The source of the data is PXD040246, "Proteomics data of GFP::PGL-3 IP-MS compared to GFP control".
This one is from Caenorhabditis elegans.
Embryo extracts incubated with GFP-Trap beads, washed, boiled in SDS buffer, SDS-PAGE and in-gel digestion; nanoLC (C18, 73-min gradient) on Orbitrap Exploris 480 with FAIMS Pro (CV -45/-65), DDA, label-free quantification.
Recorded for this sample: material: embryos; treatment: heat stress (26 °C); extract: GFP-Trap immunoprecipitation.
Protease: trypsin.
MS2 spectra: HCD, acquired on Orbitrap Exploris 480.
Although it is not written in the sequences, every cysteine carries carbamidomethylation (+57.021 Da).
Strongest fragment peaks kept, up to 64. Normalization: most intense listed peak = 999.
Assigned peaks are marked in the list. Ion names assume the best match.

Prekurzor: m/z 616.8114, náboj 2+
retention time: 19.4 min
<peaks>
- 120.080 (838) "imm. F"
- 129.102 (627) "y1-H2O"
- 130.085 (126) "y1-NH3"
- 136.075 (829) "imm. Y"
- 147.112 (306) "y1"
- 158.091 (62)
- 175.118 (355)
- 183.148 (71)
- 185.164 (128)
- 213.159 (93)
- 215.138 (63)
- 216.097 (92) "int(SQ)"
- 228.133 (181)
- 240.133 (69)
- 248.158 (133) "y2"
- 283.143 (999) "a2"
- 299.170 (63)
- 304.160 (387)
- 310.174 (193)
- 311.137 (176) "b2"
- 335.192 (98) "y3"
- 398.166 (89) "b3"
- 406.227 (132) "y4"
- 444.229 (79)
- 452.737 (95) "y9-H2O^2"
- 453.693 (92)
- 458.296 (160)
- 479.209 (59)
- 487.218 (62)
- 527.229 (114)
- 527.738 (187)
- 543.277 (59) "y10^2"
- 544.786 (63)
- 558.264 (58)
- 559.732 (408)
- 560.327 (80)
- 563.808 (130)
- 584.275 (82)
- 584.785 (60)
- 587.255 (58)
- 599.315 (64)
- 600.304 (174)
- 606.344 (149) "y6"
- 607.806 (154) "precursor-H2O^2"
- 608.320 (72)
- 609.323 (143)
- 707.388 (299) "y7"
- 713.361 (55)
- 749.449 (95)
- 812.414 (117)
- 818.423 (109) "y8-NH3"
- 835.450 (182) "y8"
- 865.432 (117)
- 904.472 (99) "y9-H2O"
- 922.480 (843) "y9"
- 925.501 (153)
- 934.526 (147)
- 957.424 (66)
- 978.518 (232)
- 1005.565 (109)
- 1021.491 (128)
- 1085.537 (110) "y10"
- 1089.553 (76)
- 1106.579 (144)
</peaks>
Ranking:
- FYSQTTVASTK [99%]
PTMs: none
Formula: C55H85N13O19
Matched intensity: 55%
Bond coverage: 9 of 10
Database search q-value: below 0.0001
From protein: EGF-like domain-containing protein (C09F9.2, O62055)
Protein positions: 1534-1544
Species: Caenorhabditis elegans
Order not shown by the fragments: T6-V7